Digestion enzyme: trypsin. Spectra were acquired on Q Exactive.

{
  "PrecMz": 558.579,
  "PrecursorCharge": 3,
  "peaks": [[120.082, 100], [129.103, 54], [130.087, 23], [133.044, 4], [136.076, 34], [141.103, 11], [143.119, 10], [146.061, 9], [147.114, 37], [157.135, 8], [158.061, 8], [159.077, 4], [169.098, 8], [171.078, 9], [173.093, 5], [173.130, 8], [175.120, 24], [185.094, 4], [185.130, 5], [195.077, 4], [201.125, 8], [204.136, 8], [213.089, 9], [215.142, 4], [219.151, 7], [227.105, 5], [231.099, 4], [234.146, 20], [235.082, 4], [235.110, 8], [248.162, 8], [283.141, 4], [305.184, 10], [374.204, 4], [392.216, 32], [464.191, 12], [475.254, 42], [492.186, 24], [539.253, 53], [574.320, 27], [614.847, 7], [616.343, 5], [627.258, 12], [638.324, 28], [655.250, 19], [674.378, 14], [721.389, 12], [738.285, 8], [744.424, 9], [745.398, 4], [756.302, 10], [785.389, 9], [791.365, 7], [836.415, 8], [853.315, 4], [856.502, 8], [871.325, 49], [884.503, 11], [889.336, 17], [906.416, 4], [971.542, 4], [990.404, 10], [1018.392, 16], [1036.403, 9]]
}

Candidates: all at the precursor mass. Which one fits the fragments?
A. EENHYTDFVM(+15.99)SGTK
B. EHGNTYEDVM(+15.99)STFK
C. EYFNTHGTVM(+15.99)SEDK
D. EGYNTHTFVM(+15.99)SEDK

EENHYTDFVM(+15.99)SGTK, listed as A. Looking at matched b and y ions, we get 9 for A, 1 for B, 1 for C and 1 for D.

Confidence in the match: 99%
Explained peaks:
147.114  y1
248.162  y2
305.184  y3
392.216  y4
539.253  y5
638.324  y6
785.389  y7
889.336  b7
1036.403  b8
129.103  y1-H2O
130.087  y1-NH3
374.204  y4-H2O
475.254  y5-CH4SO
574.320  y6-CH4SO
721.389  y7-CH4SO
836.415  y8-CH4SO
492.186  b4-H2O
655.250  b5-H2O
756.302  b6-H2O
871.325  b7-H2O
1018.392  b8-H2O
231.099  a2
159.077  internal-GT
120.082  F immonium
136.076  Y immonium